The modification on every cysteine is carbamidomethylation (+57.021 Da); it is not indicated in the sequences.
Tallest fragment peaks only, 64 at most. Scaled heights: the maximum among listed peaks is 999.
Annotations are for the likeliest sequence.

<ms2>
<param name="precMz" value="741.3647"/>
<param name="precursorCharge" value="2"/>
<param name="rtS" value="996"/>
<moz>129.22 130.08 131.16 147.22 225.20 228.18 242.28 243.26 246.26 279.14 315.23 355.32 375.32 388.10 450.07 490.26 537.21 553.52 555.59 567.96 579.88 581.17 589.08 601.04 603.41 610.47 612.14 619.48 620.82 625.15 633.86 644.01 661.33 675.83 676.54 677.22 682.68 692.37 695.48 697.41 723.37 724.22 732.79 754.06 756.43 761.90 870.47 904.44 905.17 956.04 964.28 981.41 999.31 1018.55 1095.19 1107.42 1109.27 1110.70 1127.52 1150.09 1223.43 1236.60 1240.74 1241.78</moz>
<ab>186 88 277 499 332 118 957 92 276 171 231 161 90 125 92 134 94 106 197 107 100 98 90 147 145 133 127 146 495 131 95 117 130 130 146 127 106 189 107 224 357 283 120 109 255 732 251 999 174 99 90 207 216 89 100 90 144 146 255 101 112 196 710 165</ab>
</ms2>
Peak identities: 147.22 = y1 +K | 246.26 = y2 +V | 375.32 = y3 +E | 490.26 = y4 +D | 619.48 = y5 +E | 756.43 = y6 +H | 870.47 = y7 +N | 1127.52 = y9 +QE | 1240.74 = y10 +L | 620.82 = y10^2 | 242.28 = b2 +LQ | 355.32 = b3 +L | 1236.60 = b10 | 129.22 = y1-18 | 228.18 = y2-18 | 225.20 = b2-17 | 1241.78 = y10 13C
Leading candidate: LQLQENHEDEVK
Estimated confidence: 0.99
Also possible: none in contention
Mods: none
Explained intensity: 39%
Backbone bonds with an ion: 9 of 11
Source protein: Centrosomal protein of 290 kDa (CEP290, O15078)
Residues: 1670-1681
Species: Homo sapiens
Neutral mass: 1480.715 Da
Order taken from the database: L1-Q2, Q4-E5

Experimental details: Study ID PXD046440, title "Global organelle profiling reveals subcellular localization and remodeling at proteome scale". The study covers Homo sapiens and Human coronavirus OC43. Sample details: strain: HEK293; material: cells. Protease used: trypsin. Measured on Orbitrap Fusion Lumos (HCD). Fragments were measured at unit resolution, so match them within 0.5 m/z.